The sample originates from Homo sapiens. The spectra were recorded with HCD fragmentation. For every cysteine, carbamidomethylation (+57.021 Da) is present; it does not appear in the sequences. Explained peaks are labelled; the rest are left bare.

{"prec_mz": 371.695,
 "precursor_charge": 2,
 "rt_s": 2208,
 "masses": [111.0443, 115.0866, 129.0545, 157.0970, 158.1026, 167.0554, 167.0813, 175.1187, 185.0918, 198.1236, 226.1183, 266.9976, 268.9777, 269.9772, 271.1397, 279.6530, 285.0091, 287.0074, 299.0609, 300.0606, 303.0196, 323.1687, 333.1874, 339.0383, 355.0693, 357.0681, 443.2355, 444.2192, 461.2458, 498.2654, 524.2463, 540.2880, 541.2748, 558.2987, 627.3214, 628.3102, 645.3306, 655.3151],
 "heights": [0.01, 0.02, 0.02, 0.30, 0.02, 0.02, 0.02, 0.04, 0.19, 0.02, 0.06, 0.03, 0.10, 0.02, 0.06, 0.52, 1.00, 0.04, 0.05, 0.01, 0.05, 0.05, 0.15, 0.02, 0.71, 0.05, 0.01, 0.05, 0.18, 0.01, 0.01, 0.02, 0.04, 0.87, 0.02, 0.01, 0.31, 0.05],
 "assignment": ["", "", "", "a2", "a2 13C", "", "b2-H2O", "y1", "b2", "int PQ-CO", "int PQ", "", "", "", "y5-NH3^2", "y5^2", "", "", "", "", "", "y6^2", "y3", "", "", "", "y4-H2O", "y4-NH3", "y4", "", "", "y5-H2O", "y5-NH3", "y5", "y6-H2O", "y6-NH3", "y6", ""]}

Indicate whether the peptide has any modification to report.
No, none to report.

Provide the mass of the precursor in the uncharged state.
It is 741.375 Da, since (m/z − 1.00728) × 2 gives that value.

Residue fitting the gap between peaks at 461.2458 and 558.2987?
Peak-to-peak difference 97.0529; matches proline (P), residue mass 97.0528.

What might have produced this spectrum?
PSPQGTR (very high, 99%)

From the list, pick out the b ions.
b2.

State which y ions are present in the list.
y1, y3, y4, y5 and y6.